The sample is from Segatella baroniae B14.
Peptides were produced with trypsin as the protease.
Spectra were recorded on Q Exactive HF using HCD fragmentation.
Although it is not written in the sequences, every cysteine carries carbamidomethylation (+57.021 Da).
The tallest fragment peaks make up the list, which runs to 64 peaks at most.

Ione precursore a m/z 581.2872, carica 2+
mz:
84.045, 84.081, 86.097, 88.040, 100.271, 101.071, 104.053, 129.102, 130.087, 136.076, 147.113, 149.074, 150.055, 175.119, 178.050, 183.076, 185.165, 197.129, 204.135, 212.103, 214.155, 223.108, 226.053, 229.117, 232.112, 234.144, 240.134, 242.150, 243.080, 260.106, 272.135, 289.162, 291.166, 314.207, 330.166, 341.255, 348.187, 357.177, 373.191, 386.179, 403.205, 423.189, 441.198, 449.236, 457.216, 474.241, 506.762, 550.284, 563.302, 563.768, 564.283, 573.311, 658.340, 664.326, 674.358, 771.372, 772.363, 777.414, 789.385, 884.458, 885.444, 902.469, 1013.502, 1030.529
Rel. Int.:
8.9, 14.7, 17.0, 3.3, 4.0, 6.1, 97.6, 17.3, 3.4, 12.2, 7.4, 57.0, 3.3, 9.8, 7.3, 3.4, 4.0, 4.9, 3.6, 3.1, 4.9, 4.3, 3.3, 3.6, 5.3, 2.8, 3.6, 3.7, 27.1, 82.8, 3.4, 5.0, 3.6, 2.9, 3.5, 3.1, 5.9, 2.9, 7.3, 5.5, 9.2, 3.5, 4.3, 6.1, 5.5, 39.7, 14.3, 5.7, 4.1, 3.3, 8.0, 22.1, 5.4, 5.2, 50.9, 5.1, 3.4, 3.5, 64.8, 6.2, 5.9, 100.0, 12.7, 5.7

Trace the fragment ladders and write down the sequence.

Neutral mass 1160.560 Da (precursor m/z 581.2872, 2+).

In the y series, reading runs from the C-terminus and begins at water plus a proton (19.018):
y1 175.119: +156.101 = R
y2 289.162: +114.043 = N
y3 403.205: +114.043 = N
y4 474.241: +71.036 = A
y5 573.311: +99.070 = V
y6 674.358: +101.047 = T
y7 789.385: +115.027 = D
y8 902.469: +113.084 = L/I
y9 1030.529: +128.060 = Q
From the last y ion to the intact peptide (MH+): 131.04 = M

b series, N-terminal residue first, counted from a proton (1.007):
b2 260.106: +259.099 = a gap (could be C(+57.02) + V, or M + Q, in either order)
b3 373.191: +113.085 = L/I

We match the spectrum to MQLDTVANNR, calculated mass 1160.561 Da. These steps cannot tell L from I.

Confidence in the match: 99%
Ions assigned: imm(Q-17) = 84.045, imm(L/I) = 86.097, imm(D) = 88.040, imm(Q) = 101.071, imm(M) = 104.053, y_1 = 175.119, internal-QL-28 = 214.155, internal-LD = 229.117, a_2 = 232.112, internal-QL = 242.150, b_2-17 = 243.080, b_2 = 260.106, y_2-17 = 272.135, y_2 = 289.162, internal-LDT = 330.166, internal-QLD = 357.177, b_3 = 373.191, y_3-17 = 386.179, y_3 = 403.205, y_4-17 = 457.216, y_4 = 474.241, y_9-18(2+) = 506.762, y_5 = 573.311, y_6 = 674.358, y_7-18 = 771.372, y_7-17 = 772.363, y_7 = 789.385, y_8-18 = 884.458, y_8-17 = 885.444, y_8 = 902.469, y_9-17 = 1013.502, y_9 = 1030.529